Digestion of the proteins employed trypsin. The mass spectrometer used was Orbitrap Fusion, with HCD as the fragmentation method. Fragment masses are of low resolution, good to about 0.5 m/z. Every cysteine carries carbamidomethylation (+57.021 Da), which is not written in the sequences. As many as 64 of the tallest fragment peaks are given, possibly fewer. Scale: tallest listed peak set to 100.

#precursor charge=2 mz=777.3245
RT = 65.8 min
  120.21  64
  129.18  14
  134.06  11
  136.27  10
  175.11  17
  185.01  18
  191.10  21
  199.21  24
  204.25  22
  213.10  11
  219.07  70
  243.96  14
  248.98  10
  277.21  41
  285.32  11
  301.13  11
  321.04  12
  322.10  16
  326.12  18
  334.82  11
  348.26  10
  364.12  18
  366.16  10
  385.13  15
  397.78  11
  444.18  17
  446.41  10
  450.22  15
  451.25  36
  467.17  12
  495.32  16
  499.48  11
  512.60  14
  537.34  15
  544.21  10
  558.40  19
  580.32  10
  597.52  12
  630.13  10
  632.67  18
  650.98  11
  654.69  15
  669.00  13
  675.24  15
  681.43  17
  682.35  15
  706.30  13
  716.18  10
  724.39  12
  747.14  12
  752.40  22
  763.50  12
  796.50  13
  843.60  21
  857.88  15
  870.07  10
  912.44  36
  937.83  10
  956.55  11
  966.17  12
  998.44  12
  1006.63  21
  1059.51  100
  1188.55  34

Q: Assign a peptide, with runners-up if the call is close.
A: FAFEFCATESCGK [0.99]

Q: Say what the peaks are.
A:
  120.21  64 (none)
  129.18  14 (y1-H2O)
  134.06  11 (none)
  136.27  10 (none)
  175.11  17 (none)
  185.01  18 (none)
  191.10  21 (a2)
  199.21  24 (none)
  204.25  22 (y2)
  213.10  11 (none)
  219.07  70 (b2)
  243.96  14 (none)
  248.98  10 (none)
  277.21  41 (none)
  285.32  11 (none)
  301.13  11 (none)
  321.04  12 (none)
  322.10  16 (none)
  326.12  18 (none)
  334.82  11 (none)
  348.26  10 (b3-H2O)
  364.12  18 (y3)
  366.16  10 (b3)
  385.13  15 (none)
  397.78  11 (none)
  444.18  17 (none)
  446.41  10 (none)
  450.22  15 (none)
  451.25  36 (y4)
  467.17  12 (none)
  495.32  16 (b4)
  499.48  11 (none)
  512.60  14 (none)
  537.34  15 (none)
  544.21  10 (none)
  558.40  19 (none)
  580.32  10 (y5)
  597.52  12 (none)
  630.13  10 (none)
  632.67  18 (none)
  650.98  11 (none)
  654.69  15 (none)
  669.00  13 (none)
  675.24  15 (none)
  681.43  17 (y6)
  682.35  15 (none)
  706.30  13 (none)
  716.18  10 (none)
  724.39  12 (none)
  747.14  12 (none)
  752.40  22 (y7)
  763.50  12 (none)
  796.50  13 (none)
  843.60  21 (none)
  857.88  15 (none)
  870.07  10 (none)
  912.44  36 (y8)
  937.83  10 (none)
  956.55  11 (b8-H2O)
  966.17  12 (none)
  998.44  12 (none)
  1006.63  21 (none)
  1059.51  100 (y9)
  1188.55  34 (y10)

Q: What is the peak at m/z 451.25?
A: m/z 451.25 represents y4, namely the last 4 residues (SCGK), charge 1+.

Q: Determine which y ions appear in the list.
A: y2, y3, y4, y5, y6, y7, y8, y9 and y10.